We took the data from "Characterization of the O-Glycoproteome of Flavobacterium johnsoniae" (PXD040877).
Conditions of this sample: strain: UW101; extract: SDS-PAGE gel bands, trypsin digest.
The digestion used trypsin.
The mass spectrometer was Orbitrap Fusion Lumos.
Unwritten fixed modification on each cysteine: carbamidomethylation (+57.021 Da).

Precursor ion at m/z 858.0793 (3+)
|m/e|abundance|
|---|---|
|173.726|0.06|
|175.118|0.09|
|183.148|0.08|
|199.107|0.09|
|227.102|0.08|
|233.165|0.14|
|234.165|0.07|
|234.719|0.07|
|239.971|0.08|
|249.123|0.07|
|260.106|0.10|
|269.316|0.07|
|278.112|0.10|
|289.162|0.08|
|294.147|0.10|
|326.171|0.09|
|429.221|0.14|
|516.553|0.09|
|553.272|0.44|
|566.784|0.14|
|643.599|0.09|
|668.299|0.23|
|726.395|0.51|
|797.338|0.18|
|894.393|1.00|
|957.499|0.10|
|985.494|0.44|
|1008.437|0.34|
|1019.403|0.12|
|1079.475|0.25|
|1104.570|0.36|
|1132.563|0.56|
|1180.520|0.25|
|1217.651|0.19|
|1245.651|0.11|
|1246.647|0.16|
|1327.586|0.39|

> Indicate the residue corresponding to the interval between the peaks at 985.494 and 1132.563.
Gap: 147.069 | Match: phenylalanine (F) | Residue mass: 147.068

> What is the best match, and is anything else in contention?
{"LRMPLDMQFIFTANPEDYTNR": 0.99}

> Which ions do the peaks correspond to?
ion	m/z
y1 +R	175.118
y2 +N	289.162
y4 +YT	553.272
y5 +D	668.299
y6 +E	797.338
y7 +P	894.393
y8 +N	1008.437
y9 +A	1079.475
y10 +T	1180.520
y11 +F	1327.586
b6	726.395
b7++ +M	429.221
b8 +Q	985.494
b9 +F	1132.563
b9++	566.784
b10 +I	1245.651
a8	957.499
a9	1104.570
a10	1217.651
int(PE-CO)	199.107
int(PE)	227.102
int(FT)	249.123
int(MQ)	260.106
int(PLD)	326.171
b10 iso1	1246.647

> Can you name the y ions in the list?
y1, y2, y4, y5, y6, y7, y8, y9, y10 and y11.

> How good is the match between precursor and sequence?
The m/z should be 858.0823 in theory, so the error is -3.5 ppm.

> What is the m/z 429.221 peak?
mz=429.221; ion=b7++; description=the first 7 residues (LRMPLDM), charge 2+